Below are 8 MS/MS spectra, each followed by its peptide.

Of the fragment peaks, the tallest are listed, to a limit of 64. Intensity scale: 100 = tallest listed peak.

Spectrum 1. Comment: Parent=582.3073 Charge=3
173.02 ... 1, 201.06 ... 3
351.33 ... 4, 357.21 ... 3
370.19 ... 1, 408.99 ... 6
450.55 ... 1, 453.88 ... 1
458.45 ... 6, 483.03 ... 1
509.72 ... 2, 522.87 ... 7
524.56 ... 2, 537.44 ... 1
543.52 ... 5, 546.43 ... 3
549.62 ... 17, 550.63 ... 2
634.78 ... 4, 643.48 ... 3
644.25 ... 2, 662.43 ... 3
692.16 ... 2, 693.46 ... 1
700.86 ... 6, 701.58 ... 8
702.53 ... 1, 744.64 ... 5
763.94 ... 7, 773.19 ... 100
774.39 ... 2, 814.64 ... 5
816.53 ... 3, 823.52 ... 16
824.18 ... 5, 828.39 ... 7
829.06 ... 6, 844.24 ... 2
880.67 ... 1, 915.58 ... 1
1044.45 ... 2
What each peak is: 701.58 = y6 | 816.53 = y7 +N[+0.9840] | 408.99 = y7²⁺ | 915.58 = y8 +V | 458.45 = y8²⁺ | 643.48 = y11²⁺ +QIE | 700.86 = y12²⁺ +D | 744.64 = y13²⁺ +S | 773.19 = y14²⁺ +G | 823.52 = y15²⁺ +T | 549.62 = y15³⁺ | 201.06 = b2 +VT | 763.94 = y14-H2O²⁺ | 814.64 = y15-H2O²⁺ | 702.53 = y6 iso1
Putative IDs:
#1 VTGSDQIEVN[+0.9840]GLKVER	0.95

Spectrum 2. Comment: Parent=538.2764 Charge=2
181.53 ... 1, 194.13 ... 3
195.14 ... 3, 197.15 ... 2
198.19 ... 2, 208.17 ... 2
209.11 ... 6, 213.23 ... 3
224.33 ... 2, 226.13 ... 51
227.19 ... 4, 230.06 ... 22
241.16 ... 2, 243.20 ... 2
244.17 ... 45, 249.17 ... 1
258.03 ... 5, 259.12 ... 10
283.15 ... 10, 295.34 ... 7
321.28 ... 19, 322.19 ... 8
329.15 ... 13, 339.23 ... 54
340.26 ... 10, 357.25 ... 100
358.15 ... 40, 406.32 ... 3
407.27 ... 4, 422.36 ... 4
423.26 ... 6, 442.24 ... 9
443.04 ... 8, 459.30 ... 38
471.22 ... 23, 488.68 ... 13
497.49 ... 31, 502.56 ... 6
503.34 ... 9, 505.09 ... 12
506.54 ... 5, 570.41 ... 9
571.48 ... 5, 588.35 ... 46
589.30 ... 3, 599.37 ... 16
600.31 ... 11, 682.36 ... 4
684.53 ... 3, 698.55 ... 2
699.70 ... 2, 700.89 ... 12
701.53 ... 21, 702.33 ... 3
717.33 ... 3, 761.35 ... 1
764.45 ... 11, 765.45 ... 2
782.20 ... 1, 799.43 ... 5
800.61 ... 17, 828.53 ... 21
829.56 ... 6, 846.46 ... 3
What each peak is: 230.06 = y2 +PN | 459.30 = y4 +TK | 588.35 = y5 +E | 701.53 = y6 +L | 800.61 = y7 +V | 846.46 = b7 | 213.23 = y2-NH3 | 442.24 = y4-NH3 | 570.41 = y5-H2O | 684.53 = y6-NH3 | 258.03 = b2-H2O | 259.12 = b2-NH3 | 357.25 = b3-H2O | 471.22 = b4-NH3 | 599.37 = b5-H2O | 828.53 = b7-H2O | 571.48 = y5-H2O iso1
Putative IDs:
#1 QM[+15.9949]VLETKPN	0.99

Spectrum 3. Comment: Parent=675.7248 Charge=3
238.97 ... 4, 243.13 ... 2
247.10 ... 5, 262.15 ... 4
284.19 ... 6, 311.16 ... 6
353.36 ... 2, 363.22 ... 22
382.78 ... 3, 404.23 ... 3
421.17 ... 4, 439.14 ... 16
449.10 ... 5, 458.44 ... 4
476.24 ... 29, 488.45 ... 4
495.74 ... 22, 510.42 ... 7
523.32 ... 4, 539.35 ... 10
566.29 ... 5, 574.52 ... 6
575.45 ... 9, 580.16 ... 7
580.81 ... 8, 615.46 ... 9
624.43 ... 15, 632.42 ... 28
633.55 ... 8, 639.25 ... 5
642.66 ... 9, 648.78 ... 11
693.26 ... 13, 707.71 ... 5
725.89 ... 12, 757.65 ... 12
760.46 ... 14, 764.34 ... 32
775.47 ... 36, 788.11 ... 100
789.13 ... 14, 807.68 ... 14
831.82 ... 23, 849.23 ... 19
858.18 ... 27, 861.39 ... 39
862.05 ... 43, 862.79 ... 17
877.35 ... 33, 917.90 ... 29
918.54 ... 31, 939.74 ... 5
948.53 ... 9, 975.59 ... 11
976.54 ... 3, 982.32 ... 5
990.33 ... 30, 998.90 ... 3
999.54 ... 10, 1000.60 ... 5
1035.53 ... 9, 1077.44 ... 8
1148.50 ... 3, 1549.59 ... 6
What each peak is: 262.15 = y2 +DK | 363.22 = y3 +T | 476.24 = y4 +L | 632.42 = y6 +GV | 760.46 = y7 +Q | 948.53 = y9 +TS | 1035.53 = y10 +S | 1148.50 = y11 +I | 353.36 = b3 +[+26.0157]-VLN | 523.32 = b5 +GL | 580.16 = b6 +G | 693.26 = b7 +I | 764.34 = b8 +A | 877.35 = b9 +I | 990.33 = b10 +I | 495.74 = b10²⁺ | 1077.44 = b11 +S | 539.35 = b11²⁺ | 725.89 = b15²⁺ | 775.47 = b16²⁺ +V | 831.82 = b17²⁺ +L | 580.81 = b12-H2O²⁺ | 624.43 = b13-H2O²⁺
Putative IDs:
#1 [+26.0157]-VLNGLGIAIISTSQGVLTDK	0.85
#2 other	0.15

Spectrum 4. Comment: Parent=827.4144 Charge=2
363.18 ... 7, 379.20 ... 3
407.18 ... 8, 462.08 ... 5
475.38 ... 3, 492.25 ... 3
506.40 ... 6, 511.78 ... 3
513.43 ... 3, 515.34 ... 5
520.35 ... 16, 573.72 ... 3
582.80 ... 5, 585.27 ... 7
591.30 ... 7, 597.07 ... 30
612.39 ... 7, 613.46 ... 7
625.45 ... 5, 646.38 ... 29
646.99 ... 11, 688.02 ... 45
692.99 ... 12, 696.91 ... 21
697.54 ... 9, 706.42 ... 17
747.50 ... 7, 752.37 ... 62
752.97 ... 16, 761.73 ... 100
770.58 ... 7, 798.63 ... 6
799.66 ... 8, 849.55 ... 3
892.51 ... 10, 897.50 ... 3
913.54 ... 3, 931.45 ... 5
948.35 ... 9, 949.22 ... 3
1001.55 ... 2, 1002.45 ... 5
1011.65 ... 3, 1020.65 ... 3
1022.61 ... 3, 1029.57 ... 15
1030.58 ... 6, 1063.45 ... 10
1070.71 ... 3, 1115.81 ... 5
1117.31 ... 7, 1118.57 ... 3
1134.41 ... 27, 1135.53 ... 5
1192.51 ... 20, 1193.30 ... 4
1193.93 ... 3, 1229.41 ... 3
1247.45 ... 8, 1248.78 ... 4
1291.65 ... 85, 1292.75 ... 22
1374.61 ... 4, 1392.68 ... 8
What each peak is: 363.18 = y3 +TEN | 462.08 = y4 +V | 948.35 = y8 | 1063.45 = y9 +D | 1134.41 = y10 +A | 1247.45 = y11 +I | 692.99 = y12²⁺ +H | 407.18 = b4 | 520.35 = b5 +I | 591.30 = b6 +A | 706.42 = b7 +D | 892.51 = b9 +VS | 1029.57 = b10 +H | 1192.51 = b11 +Y | 1291.65 = b12 +V | 646.38 = b12²⁺ | 1392.68 = b13 +T | 696.91 = b13²⁺ | 931.45 = y8-NH3 | 1374.61 = b13-H2O | 688.02 = b13-H2O²⁺ | 752.37 = b14-H2O²⁺ | 379.20 = a4 | 492.25 = a5 | 1001.55 = a10 | 761.73 = b14²⁺ or y14-H2O²⁺ | 949.22 = y8 iso1 | 1030.58 = b10 iso1 | 1135.53 = y10 iso1 | 1292.75 = b12 iso1
Putative IDs:
#1 LGVHIADVSHYVTEN	0.99

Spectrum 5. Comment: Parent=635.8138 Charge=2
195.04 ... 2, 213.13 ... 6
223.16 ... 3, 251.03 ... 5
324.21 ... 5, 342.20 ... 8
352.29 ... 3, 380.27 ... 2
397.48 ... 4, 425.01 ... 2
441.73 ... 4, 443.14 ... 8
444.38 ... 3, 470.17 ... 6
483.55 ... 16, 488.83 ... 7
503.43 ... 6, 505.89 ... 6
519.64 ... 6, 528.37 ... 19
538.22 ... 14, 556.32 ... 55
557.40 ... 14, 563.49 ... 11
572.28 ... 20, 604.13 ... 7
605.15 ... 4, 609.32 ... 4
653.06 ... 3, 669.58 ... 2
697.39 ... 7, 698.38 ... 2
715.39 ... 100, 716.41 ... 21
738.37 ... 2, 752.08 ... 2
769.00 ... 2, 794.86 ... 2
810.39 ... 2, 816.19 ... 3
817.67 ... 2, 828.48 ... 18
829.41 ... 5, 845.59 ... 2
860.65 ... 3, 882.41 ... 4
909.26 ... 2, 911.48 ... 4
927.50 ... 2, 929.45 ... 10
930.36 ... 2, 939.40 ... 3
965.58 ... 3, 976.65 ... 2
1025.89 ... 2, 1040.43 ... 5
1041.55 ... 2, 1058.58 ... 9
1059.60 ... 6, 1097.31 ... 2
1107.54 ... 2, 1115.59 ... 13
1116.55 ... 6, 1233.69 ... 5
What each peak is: 213.13 = y2 +GH | 342.20 = y3 +E | 715.39 = y6 +PYI | 828.48 = y7 +I | 965.58 = y8 +H | 483.55 = y8²⁺ | 443.14 = b4 | 556.32 = b5 +I | 929.45 = b8 +PYI | 1058.58 = b9 +E | 1115.59 = b10 +G | 324.21 = y3-H2O | 697.39 = y6-H2O | 810.39 = y7-H2O | 538.22 = b5-H2O | 911.48 = b8-H2O | 528.37 = a5 | 557.40 = b5 iso1 | 698.38 = y6-H2O iso1 | 716.41 = y6 iso1 | 829.41 = y7 iso1 | 930.36 = b8 iso1 | 1059.60 = b9 iso1 | 1116.55 = b10 iso1
Putative IDs:
#1 FGTHIPYIEGH	0.99

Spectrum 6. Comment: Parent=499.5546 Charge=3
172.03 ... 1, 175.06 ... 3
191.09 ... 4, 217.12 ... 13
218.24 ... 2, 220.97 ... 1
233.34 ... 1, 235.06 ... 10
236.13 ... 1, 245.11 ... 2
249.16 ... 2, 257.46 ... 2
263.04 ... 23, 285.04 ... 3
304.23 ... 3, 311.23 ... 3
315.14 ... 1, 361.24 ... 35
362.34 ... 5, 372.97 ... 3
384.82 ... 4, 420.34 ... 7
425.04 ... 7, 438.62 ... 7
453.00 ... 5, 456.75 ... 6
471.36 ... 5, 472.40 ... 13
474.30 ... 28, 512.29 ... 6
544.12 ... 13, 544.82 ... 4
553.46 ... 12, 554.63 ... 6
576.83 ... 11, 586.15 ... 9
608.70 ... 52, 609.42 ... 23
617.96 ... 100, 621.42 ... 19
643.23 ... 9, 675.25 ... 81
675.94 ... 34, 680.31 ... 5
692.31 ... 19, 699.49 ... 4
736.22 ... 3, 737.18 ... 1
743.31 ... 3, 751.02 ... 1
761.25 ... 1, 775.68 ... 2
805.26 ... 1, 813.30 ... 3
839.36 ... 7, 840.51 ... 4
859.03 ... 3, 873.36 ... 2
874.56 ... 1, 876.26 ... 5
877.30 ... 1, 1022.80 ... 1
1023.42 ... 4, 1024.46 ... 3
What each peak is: 175.06 = y1 +R | 304.23 = y2 +E | 361.24 = y3 +G | 474.30 = y4 +I | 621.42 = y5 +M[+15.9949] | 311.23 = y5²⁺ | 692.31 = y6 +A | 839.36 = y7 +F | 420.34 = y7²⁺ | 553.46 = y9²⁺ +Q[+0.9840]H | 617.96 = y10²⁺ +E | 675.25 = y11²⁺ +D | 263.04 = b2 +FD | 876.26 = b7 | 438.62 = b7²⁺ | 1023.42 = b8 +M[+15.9949] | 512.29 = b8²⁺ | 608.70 = y10-H2O²⁺ | 235.06 = a2 | 362.34 = y3 iso1 | 840.51 = y7 iso1 | 877.30 = b7 iso1 | 1024.46 = b8 iso1
Putative IDs:
#1 FDEQ[+0.9840]HFAM[+15.9949]IGER	0.95

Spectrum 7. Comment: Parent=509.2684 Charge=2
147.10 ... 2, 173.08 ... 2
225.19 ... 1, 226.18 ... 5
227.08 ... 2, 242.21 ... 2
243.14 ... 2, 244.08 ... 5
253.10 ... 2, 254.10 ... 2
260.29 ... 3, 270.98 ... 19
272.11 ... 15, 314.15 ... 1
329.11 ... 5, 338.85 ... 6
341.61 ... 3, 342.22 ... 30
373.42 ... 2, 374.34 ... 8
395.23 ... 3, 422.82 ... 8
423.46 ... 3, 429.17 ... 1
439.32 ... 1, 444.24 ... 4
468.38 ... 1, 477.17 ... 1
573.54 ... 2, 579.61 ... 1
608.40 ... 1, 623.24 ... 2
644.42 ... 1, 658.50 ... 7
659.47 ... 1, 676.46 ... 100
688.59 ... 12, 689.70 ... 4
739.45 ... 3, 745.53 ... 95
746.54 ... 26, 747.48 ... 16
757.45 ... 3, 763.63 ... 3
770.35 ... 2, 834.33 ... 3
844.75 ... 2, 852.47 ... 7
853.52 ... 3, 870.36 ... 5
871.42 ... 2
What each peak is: 395.23 = y3 +M[+15.9949]TK | 676.46 = y6 +PAL | 338.85 = y6²⁺ | 747.48 = y7 +A | 374.34 = y7²⁺ | 270.98 = b2 +[+27.9949]-EI | 342.22 = b3 +A | 623.24 = b6 +PAL | 871.42 = b8 +M[+15.9949]T | 658.50 = y6-H2O
Putative IDs:
#1 [+27.9949]-EIAPALM[+15.9949]TK	0.85
#2 other	0.15

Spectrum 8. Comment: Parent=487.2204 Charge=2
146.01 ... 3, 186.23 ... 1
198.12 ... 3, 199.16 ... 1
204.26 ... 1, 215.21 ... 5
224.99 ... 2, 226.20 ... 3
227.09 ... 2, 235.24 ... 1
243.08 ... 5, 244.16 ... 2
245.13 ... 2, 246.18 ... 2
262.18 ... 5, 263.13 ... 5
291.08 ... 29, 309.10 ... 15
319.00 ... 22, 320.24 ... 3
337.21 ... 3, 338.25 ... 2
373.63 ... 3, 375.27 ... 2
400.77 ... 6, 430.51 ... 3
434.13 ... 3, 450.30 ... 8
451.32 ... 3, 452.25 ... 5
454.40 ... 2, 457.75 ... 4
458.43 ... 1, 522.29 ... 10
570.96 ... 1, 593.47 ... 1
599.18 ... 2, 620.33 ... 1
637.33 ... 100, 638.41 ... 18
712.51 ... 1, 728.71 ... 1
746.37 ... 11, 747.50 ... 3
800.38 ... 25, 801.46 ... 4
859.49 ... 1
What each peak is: 262.18 = y2 +DK | 375.27 = y3 +L | 522.29 = y4 +F | 637.33 = y5 +D | 800.38 = y6 +Y | 400.77 = y6²⁺ | 337.21 = b2 +[+26.0157]-M[+15.9949]Y | 452.25 = b3 +D | 245.13 = y2-NH3 | 434.13 = b3-H2O | 146.01 = a1 | 309.10 = a2 | 319.00 = b2-H2O or y5²⁺ | 638.41 = y5 iso1 | 801.46 = y6 iso1
Putative IDs:
#1 [+26.0157]-M[+15.9949]YDFLDK	0.90

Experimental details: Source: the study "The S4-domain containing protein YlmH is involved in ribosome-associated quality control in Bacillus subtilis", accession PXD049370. Species: Bacillus subtilis subsp. subtilis str. 168. The study looks for new ribosome rescue factors in Bacillus subtilis and identifies YlmH as a ribosome-associated quality control factor. Proteomics of anti-FLAG pull-downs (YlmH-FLAG, other tagged proteins and an untagged control) confirmed that YlmH co-purifies with 50S ribosomal subunit proteins. Digestion was done with trypsin. What were the spectra measured on? Q Exactive Plus. The fragment scans are low resolution (about ±0.5 m/z).